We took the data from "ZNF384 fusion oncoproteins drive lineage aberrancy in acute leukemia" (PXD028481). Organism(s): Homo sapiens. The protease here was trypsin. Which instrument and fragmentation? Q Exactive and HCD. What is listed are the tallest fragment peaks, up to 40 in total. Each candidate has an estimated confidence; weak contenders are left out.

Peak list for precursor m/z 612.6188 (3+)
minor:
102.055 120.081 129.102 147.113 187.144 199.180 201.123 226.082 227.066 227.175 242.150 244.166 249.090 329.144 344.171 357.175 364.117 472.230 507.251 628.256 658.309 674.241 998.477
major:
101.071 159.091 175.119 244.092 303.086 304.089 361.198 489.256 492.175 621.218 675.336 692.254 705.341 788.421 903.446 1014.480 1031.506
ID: M[+15.9949]TDQEAIQDLWQWR
How sure: near certain
Modifications: oxidation on M1
Elemental formula: C80H118N22O26S
Calculated mass: 1834.8308 Da
Precursor error: +2.0 ppm
Share of listed intensity explained: 81%
Cleavages seen: 12 of 13
Species: Homo sapiens
Neutral mass: 1834.835 Da
Peak labels:
| m/z | ion |
|---|---|
| 101.071 | imm Q |
| 102.055 | imm E |
| 159.091 | imm W |
| 175.119 | y1 |
| 242.150 | internal IQ |
| 244.092 | internal DQ |
| 249.090 | b2 |
| 329.144 | internal QEA |
| 344.171 | y2-17 |
| 357.175 | internal IQD |
| 361.198 | y2 |
| 364.117 | b3 |
| 472.230 | y3-17 |
| 489.256 | y3 |
| 492.175 | b4 |
| 507.251 | y7-18^2+ |
| 621.218 | b5 |
| 628.256 | b6-64 |
| 658.309 | y4-17 |
| 674.241 | b6-18 |
| 675.336 | y4 |
| 692.254 | b6 |
| 788.421 | y5 |
| 903.446 | y6 |
| 1014.480 | y7-17 |
| 1031.506 | y7 |